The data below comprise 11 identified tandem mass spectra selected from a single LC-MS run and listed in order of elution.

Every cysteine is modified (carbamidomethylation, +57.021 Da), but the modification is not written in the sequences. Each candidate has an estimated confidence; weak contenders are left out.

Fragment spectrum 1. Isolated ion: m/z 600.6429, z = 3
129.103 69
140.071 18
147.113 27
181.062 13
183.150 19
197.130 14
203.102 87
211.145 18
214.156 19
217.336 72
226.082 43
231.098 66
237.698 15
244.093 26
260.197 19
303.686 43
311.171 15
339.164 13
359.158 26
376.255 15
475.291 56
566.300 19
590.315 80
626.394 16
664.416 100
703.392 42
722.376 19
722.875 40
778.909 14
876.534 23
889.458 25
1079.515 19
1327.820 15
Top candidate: ENIARPTEGEIDSQLK (prob. 0.99)
Chemical formula: C75H126N22O29
Intensity explained: 43%
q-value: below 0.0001
Order taken from the database: E1-N2, A4-E8, G9-E10, S13-Q14
Explained peaks: 147.113 -> y1; 260.197 -> y2; 475.291 -> y4; 590.315 -> y5; 703.392 -> y6; 889.458 -> y8; 722.376 -> y13 2+; 778.909 -> y14 2+; 244.093 -> b2; 129.103 -> y1-H2O; 226.082 -> b2-H2O; 339.164 -> b3-H2O; 566.300 -> b5-H2O; 1079.515 -> b10-H2O

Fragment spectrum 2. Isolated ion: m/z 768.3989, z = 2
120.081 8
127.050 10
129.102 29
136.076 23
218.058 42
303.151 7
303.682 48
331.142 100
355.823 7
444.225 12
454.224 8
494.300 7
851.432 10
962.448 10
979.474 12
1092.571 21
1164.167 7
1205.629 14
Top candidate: CGLLLQNQDAYLK (prob. 0.99)
Chemical formula: C67H110N18O21S
Intensity explained: 76%
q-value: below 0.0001
Order taken from the database: C1-G2, N7-D9, A10-K13
Explained peaks: 494.300 -> y4; 851.432 -> y7; 979.474 -> y8; 1092.571 -> y9; 1205.629 -> y10; 218.058 -> b2; 331.142 -> b3; 444.225 -> b4; 129.102 -> y1-H2O; 962.448 -> y8-NH3; 303.151 -> a3; 136.076 -> imm. Y

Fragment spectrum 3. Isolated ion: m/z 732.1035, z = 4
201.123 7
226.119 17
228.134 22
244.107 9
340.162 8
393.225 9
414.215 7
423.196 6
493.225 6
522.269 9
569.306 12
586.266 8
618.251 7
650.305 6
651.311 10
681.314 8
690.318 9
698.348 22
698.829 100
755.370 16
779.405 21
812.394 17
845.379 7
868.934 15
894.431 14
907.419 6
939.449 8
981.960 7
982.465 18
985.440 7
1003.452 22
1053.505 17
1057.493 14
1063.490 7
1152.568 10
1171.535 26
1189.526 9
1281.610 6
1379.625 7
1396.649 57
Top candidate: KGTGPGAEM(ox)TGWLNLPQNYDKEEFAR (prob. 0.99)
Chemical formula: C128H193N35O42S
Intensity explained: 86%
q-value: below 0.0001
Order taken from the database: K1-A7, T10-G11, F24-R26
Explained peaks: 393.225 -> y3; 522.269 -> y4; 651.311 -> y5; 779.405 -> y6; 894.431 -> y7; 1057.493 -> y8; 1171.535 -> y9; 650.305 -> y10 2+; 1396.649 -> y11; 698.829 -> y11 2+; 755.370 -> y12 2+; 812.394 -> y13 2+; 868.934 -> y14 2+; 569.306 -> b7; 698.348 -> b8; 845.379 -> b9; 423.196 -> b9 2+; 1003.452 -> b11; 1189.526 -> b12; 1379.625 -> y11-NH3; 690.318 -> y11-NH3 2+; 681.314 -> b8-NH3; 939.449 -> b11-CH4SO; 985.440 -> b11-H2O; 493.225 -> b11-H2O 2+; 226.119 -> internal PQ; 228.134 -> internal LN; 244.107 -> internal GW; 340.162 -> internal PQN; 414.215 -> internal WLN; 618.251 -> internal PQNYD

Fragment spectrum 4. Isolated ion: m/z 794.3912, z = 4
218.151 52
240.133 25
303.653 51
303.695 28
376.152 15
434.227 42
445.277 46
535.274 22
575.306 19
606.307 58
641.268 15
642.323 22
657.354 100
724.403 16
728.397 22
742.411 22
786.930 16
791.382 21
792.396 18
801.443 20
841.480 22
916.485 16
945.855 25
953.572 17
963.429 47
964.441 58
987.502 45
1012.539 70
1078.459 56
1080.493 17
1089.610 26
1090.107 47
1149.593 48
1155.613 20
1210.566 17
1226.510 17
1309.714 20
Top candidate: EKGALELVIKPYDTYQTFDGDGQATSAEK (prob. 0.90)
Chemical formula: C140H216N34O50
Intensity explained: 30%
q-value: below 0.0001
Order taken from the database: E1-I9, K10-F18, G20-D21, G22-Q23, S26-K29
Explained peaks: 434.227 -> y4; 535.274 -> y5; 606.307 -> y6; 303.653 -> y6 2+; 791.382 -> y8; 963.429 -> y10; 1078.459 -> y11; 953.572 -> b9; 240.133 -> b2-H2O; 916.485 -> b16-NH3 2+
Probable co-eluting peptide: VIMPLENPKREDGPLIILHGNLAPDGAVAK, charge 4, m/z 795.19; its peaks: 218.151 -> y2; 445.277 -> y5; 657.354 -> y7; 1012.539 -> y11; 1149.593 -> y12

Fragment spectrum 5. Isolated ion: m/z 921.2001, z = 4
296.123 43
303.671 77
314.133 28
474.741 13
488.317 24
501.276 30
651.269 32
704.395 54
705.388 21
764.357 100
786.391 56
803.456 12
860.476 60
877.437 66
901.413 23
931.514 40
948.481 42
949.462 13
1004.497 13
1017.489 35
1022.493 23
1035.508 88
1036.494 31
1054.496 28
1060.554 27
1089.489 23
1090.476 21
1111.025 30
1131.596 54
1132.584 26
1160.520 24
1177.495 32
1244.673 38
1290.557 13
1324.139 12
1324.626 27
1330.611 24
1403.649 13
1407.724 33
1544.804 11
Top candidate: HPETGEIIASPDTLITEDM(ox)AHYIAEAGVSEVTIR (prob. 0.99)
Chemical formula: C159H253N41O57S
Intensity explained: 67%
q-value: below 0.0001
Order taken from the database: H1-E6, P11-L14, T16-A20, V31-R34
Explained peaks: 488.317 -> y4; 704.395 -> y6; 803.456 -> y7; 860.476 -> y8; 931.514 -> y9; 1060.554 -> y10; 1131.596 -> y11; 1244.673 -> y12; 1407.724 -> y13; 1544.804 -> y14; 1054.496 -> y19 2+; 1111.025 -> y20 2+; 1324.139 -> y24 2+; 651.269 -> b6; 764.357 -> b7; 877.437 -> b8; 948.481 -> b9; 474.741 -> b9 2+; 1035.508 -> b10; 1022.493 -> b29 3+; 1017.489 -> b10-H2O; 1330.611 -> b13-H2O; 296.123 -> internal PDT-H2O; 314.133 -> internal PDT

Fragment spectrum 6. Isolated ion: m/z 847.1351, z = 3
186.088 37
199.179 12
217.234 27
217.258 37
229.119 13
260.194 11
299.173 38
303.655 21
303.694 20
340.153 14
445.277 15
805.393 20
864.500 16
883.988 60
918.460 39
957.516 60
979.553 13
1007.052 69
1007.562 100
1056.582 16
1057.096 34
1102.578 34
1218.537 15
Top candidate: LGQEVVFPGVTRGEQLEAAINALK (prob. 0.90)
Chemical formula: C113H187N31O35
Intensity explained: 51%
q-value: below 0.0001
Order taken from the database: L1-Q3, P8-I20, N21-A22, L23-K24
Explained peaks: 260.194 -> y2; 445.277 -> y4; 883.988 -> y17 2+; 957.516 -> y18 2+; 1007.052 -> y19 2+; 1056.582 -> y20 2+; 299.173 -> b3; 1007.562 -> y19 2+ iso1

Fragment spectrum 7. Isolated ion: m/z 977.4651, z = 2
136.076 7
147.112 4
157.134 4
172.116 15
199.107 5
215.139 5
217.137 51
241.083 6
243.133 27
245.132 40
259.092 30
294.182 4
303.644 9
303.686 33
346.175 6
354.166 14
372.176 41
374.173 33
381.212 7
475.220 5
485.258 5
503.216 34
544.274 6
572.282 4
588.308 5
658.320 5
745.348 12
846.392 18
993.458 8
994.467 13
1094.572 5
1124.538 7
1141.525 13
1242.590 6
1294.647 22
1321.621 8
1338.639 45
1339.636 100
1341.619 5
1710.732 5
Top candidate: MLEELPTFFTSNYSFK (prob. 0.99)
Chemical formula: C92H132N18O27S
Intensity explained: 63%
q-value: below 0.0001
Order taken from the database: M1-L2, P6-F8
Explained peaks: 147.112 -> y1; 294.182 -> y2; 381.212 -> y3; 544.274 -> y4; 658.320 -> y5; 745.348 -> y6; 846.392 -> y7; 993.458 -> y8; 1338.639 -> y11; 245.132 -> b2; 374.173 -> b3; 503.216 -> b4; 1321.621 -> y11-NH3; 217.137 -> a2; 346.175 -> a3; 475.220 -> a4; 199.107 -> internal PT; 215.139 -> internal LE-CO; 241.083 -> internal EE-H2O; 243.133 -> internal LE; 259.092 -> internal EE; 354.166 -> internal LEE-H2O; 372.176 -> internal LEE; 485.258 -> internal LEEL; 136.076 -> imm. Y

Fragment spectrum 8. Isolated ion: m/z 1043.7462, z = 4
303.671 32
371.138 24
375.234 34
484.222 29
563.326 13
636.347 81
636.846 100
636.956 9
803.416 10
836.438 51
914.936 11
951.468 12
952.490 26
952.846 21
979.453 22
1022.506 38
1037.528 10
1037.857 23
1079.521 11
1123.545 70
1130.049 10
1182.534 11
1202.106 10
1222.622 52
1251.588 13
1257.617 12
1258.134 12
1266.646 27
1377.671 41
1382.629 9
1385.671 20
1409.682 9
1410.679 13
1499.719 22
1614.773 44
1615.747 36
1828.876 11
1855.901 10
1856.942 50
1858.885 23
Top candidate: LNNDYTPHNQIVNFENTSLETIDNYVTADSWYRPK (prob. 0.90)
Chemical formula: C185H271N49O62
Intensity explained: 40%
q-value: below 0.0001
Order taken from the database: L1-V12, N13-F14, E15-N16, S18-L19, T21-I22, S30-W31, Y32-K35
Explained peaks: 563.326 -> y4; 836.438 -> y6; 951.468 -> y7; 1022.506 -> y8; 1123.545 -> y9; 1222.622 -> y10; 1385.671 -> y11; 1499.719 -> y12; 1614.773 -> y13; 1828.876 -> y15; 914.936 -> y15 2+; 979.453 -> y16 2+; 1079.521 -> y18 2+; 1130.049 -> y19 2+; 1251.588 -> y21 2+; 1409.682 -> b12; 1410.679 -> b12 iso1

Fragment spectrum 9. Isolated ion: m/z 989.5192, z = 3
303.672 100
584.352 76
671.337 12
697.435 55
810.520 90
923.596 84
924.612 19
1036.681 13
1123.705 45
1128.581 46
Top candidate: GQTEAALSQGFTYQETMSLIILPQAIR (prob. 0.90)
Chemical formula: C131H212N34O42S
Intensity explained: 69%
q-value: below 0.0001
Order taken from the database: G1-L7, S8-M17, P23-R27
Explained peaks: 584.352 -> y5; 697.435 -> y6; 810.520 -> y7; 923.596 -> y8; 1036.681 -> y9; 1123.705 -> y10; 671.337 -> b7

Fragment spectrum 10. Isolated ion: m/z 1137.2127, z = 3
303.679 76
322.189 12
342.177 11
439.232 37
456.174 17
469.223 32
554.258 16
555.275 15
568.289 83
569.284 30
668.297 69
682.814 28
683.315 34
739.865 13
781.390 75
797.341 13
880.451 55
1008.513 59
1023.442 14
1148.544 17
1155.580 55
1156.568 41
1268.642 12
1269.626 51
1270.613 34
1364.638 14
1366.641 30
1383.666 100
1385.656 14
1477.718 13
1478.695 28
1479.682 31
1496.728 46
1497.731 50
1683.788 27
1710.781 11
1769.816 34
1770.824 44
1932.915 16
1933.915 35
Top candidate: AHLM(ox)VPQDDINNLYSWLNNFQVLNDTYR (prob. 0.99)
Chemical formula: C152H225N41O47S
Intensity explained: 72%
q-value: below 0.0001
Order taken from the database: A1-L3, P6-D9, I10-N12, Y14-W16, T26-R28
Explained peaks: 439.232 -> y3; 554.258 -> y4; 668.297 -> y5; 781.390 -> y6; 880.451 -> y7; 1008.513 -> y8; 1155.580 -> y9; 1269.626 -> y10; 1383.666 -> y11; 1496.728 -> y12; 1932.915 -> y15; 322.189 -> b3; 469.223 -> b4; 568.289 -> b5; 1023.442 -> b9; 1364.638 -> b12; 682.814 -> b12 2+; 1477.718 -> b13; 569.284 -> y9-H2O 2+; 1366.641 -> y11-NH3; 739.865 -> y12-H2O 2+; 1710.781 -> b15-NH3; 342.177 -> internal INN; 456.174 -> internal PQDD; 683.315 -> b12 2+ iso1; 1497.731 -> y12 iso1; 1933.915 -> y15 iso1

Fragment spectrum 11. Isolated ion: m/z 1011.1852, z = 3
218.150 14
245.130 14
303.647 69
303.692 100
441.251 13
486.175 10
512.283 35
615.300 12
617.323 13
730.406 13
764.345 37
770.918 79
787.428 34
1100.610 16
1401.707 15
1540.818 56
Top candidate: SDATEFIIDGDTLIPPFVALEGLGENVAK (prob. 0.90)
Chemical formula: C137H215N31O46
Intensity explained: 58%
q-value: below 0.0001
Order taken from the database: S1-I7, I8-I14, P15-E21, G24-V27, A28-K29
Explained peaks: 218.150 -> y2; 617.323 -> y6; 730.406 -> y7; 787.428 -> y8; 1540.818 -> y15; 770.918 -> y15 2+; 764.345 -> b7; 486.175 -> b5-H2O; 441.251 -> internal PPFV; 512.283 -> internal PPFVA

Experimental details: The sample was sourced from Streptococcus mutans serotype C. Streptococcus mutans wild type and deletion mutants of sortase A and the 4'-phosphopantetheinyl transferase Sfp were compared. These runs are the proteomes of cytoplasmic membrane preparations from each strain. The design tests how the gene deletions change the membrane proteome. Experimental condition: material: cytoplasmic membrane; medium: Terleckyj defined medium; genotype: wild type. The digest was prepared with trypsin. Instrument = Q Exactive HF.